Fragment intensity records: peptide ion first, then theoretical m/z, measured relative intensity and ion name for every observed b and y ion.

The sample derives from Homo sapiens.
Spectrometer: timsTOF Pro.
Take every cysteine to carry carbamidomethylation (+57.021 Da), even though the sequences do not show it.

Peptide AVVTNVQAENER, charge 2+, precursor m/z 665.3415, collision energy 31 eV
270.181 ... 87 b3
371.229 ... 92 b4
584.340 ... 54 b6
618.284 ... 52 y5
746.343 ... 100 y6
845.411 ... 76 y7
959.454 ... 46 y8
1060.502 ... 98 y9
1159.570 ... 50 y10

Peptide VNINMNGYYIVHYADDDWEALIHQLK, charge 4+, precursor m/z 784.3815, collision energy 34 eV
214.119 ... 100 b2
327.203 ... 31 b3
525.314 ... 91 y4
638.398 ... 67 y5
741.865 ... 79 y12^2
751.482 ... 73 y6
822.520 ... 66 y7
951.562 ... 55 y8

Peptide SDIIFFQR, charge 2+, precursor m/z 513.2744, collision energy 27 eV
303.178 ... 30 y2
316.150 ... 41 b3
429.234 ... 4 b4
450.246 ... 66 y3
597.314 ... 100 y4
710.398 ... 77 y5
823.482 ... 19 y6
938.509 ... 23 y7

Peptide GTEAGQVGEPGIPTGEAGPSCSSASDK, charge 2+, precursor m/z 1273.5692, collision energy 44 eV
643.305 ... 100 b7
700.326 ... 39 b8
829.369 ... 74 b9
926.421 ... 70 b10
1066.447 ... 24 y11
1252.511 ... 53 y13